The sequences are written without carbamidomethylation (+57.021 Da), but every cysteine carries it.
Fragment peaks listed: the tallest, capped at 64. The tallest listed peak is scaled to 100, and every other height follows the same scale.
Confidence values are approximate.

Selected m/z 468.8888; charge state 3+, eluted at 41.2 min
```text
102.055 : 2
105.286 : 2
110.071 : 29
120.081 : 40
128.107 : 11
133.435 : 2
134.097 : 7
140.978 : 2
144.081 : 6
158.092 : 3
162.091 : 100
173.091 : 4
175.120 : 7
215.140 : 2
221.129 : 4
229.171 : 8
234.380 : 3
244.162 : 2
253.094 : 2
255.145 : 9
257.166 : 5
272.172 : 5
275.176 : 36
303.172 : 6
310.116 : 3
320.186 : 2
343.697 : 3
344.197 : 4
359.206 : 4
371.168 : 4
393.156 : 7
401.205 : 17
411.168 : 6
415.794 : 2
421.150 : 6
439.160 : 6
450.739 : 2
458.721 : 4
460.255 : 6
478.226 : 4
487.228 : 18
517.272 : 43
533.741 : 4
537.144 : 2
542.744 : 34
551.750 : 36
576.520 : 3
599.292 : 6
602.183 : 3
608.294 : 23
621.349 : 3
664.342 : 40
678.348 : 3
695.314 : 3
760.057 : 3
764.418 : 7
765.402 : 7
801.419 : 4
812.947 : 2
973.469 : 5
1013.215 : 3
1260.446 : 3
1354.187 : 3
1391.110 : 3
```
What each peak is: 175.120 y1 +R; 272.172 y2 +P; 359.206 y3 +S; 460.255 y4 +T; 517.272 y5 +G; 664.342 y6 +F; 401.205 y7²⁺ +H; 458.721 y8²⁺ +D; 487.228 y9²⁺ +G; 371.168 b6²⁺; 158.092 y1-NH3; 255.145 y2-NH3; 478.226 y9-H2O²⁺; 542.744 y10-NH3²⁺; 599.292 y11-NH3²⁺; 253.094 internal-DH; 310.116 internal-GDH; 110.071 imm H; 120.081 imm F
Proposed peptides:
1. [+43.0058]-FLQGDHFGTSPR (highly likely, 90%)
Mods: carbamylation on the N-terminus
Molecular formula: C62H89N19O19
Calculated mass: 1403.6582 Da
Precursor mass error: -9.7 ppm
Species: Homo sapiens

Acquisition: The origin of the sample is Homo sapiens. Digestion protease: trypsin. Which fragmentation method? HCD.